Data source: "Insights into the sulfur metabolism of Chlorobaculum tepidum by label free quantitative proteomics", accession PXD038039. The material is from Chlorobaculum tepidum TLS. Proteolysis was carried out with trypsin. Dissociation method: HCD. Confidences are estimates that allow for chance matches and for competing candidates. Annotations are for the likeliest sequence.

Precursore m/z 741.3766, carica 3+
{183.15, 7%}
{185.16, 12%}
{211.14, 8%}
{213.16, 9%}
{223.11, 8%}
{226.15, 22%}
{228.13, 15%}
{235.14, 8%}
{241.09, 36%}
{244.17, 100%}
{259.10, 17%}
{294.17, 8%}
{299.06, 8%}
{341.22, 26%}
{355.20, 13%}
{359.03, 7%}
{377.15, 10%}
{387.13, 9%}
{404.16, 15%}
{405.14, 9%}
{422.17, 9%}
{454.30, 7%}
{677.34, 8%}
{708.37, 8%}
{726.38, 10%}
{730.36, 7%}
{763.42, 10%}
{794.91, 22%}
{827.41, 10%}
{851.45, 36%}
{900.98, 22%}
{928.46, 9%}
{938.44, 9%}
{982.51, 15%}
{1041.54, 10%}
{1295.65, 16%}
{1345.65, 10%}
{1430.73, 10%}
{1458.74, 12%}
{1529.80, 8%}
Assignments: 244.17 is y2 +PK, 938.44 is y8, 1295.65 is y11 +PLF, 726.38 is y12++ +R, 794.91 is y13++ +H, 851.45 is y14++ +L, 900.98 is y15++ +V, 982.51 is y16++ +Y, 259.10 is b3 +NGS, 422.17 is b4 +Y, 708.37 is b12++, 226.15 is y2-H2O, 355.20 is y3-NH3, 241.09 is b3-H2O, 404.16 is b4-H2O, 405.14 is b4-NH3, 183.15 is int. PL-CO, 185.16 is int. VL-CO, 211.14 is int. PL, 213.16 is int. VL, 294.17 is int. HR
Best match: NGSYVLHRPLFMYTNGQPK
Conf.: 99%
PTMs: none
Elemental formula: C101H152N28O27S
Bonds covered: 9 of 18
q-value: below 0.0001
From protein: Phosphate-binding protein (CT0895, Q8KDZ9)
Protein positions: 225-243
Taxon: Chlorobaculum tepidum